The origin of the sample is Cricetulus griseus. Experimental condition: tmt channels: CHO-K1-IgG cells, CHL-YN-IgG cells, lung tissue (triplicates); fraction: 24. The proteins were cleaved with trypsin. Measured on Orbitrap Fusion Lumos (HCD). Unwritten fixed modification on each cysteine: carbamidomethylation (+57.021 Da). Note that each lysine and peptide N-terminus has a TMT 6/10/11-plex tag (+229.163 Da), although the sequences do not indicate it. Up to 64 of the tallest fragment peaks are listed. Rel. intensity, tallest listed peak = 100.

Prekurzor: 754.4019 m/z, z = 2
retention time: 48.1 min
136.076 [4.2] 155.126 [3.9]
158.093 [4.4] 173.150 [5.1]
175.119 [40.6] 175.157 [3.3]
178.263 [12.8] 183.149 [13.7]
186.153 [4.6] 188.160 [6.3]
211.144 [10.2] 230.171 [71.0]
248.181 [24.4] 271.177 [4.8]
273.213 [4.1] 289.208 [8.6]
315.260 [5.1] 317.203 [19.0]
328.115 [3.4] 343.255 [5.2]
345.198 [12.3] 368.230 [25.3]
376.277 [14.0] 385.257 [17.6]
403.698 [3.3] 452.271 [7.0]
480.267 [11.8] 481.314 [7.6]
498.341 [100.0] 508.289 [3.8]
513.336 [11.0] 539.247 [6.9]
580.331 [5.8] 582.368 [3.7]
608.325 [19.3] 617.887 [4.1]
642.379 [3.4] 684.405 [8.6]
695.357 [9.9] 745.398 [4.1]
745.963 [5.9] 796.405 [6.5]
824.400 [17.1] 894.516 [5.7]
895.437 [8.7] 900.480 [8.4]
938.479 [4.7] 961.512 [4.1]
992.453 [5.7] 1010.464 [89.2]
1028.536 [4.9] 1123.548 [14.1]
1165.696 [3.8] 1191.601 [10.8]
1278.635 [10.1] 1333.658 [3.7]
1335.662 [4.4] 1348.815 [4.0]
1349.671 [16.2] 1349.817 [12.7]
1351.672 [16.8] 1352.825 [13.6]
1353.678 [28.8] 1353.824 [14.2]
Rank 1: SYQSEADLPIR (prob. 0.99)
Mods: only the fixed ones; Elemental formula: C63[13C]4H107N16[15N]O22; Error: +0.8 ppm; Bond coverage: 9 of 10; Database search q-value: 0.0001; Residues whose order the peaks leave open: P9-I10
Fragment matches:
y_1	175.119
y_3	385.257
y_4	498.341
y_6	684.405
y_8	900.480
y_9	1028.536
y_10	1191.601
b_1	317.203
b_2	480.267
b_3	608.325
b_4	695.357
b_5	824.400
b_6	895.437
b_7	1010.464
b_8	1123.548
y_1-NH3	158.093
y_2-NH3	271.177
y_3-NH3	368.230
y_4-NH3	481.314
b_7-H2O	992.453
a_1	289.208
a_2	452.271
a_3	580.331
a_5	796.405
precursor-H2O++	745.398
int. LP-CO	183.149
int. LP	211.144
Y immonium	136.076
cleaved tag	230.171